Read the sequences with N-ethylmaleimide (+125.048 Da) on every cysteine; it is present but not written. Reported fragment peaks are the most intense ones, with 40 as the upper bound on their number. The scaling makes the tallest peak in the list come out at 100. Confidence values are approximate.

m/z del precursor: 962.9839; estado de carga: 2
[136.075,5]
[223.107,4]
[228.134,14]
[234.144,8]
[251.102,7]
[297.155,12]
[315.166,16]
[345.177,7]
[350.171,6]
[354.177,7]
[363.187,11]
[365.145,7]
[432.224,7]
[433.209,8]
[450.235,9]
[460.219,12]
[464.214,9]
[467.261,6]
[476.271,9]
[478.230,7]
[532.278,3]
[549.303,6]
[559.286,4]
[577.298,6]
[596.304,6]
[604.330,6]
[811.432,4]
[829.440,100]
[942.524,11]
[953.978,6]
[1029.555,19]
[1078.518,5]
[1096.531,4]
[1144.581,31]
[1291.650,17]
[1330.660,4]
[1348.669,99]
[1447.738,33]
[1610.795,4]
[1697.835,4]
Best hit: LNSYVGFDSLPQQIESK [99%]
Modified residues: none; Chemical formula: C86H133N21O29; Precursor error: -2.4 ppm; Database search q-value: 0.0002; Neutral mass: 1923.953 Da; Order not fixed by the main ion series: L1-N2, P11-Q12, S16-K17
Peaks accounted for: 136.075 -> Y immonium, 223.107 -> internal SY-CO, 228.134 -> b2+, 234.144 -> y2+, 251.102 -> internal SY, 297.155 -> b3-H2O+, 315.166 -> b3+, 345.177 -> y3-H2O+, 350.171 -> internal SYV, 354.177 -> internal PQQ, 363.187 -> y3+, 365.145 -> internal NSY, 450.235 -> a4+, 460.219 -> b4-H2O+, 464.214 -> internal NSYV, 467.261 -> internal LPQQ, 476.271 -> y4+, 478.230 -> b4+, 549.303 -> a5+, 559.286 -> b5-H2O+, 577.298 -> b5+, 596.304 -> internal PQQIE, 604.330 -> y5+, 811.432 -> y7-H2O+, 829.440 -> y7+, 942.524 -> y8+, 953.978 -> precursor-H2O++, 1029.555 -> y9+, 1078.518 -> b10-H2O+, 1096.531 -> b10+, 1144.581 -> y10+, 1291.650 -> y11+, 1330.660 -> y12-H2O+, 1348.669 -> y12+, 1447.738 -> y13+, 1610.795 -> y14+, 1697.835 -> y15+

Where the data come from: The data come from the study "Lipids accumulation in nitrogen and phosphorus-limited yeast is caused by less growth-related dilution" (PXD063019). The study's record names Yarrowia lipolytica and Rhodotorula toruloides. Experimental condition: strain: IFO0880; material: cells; method: label-free data-dependent acquisition, Orbitrap Fusion Lumos. Protease: trypsin. Dissociation method: HCD.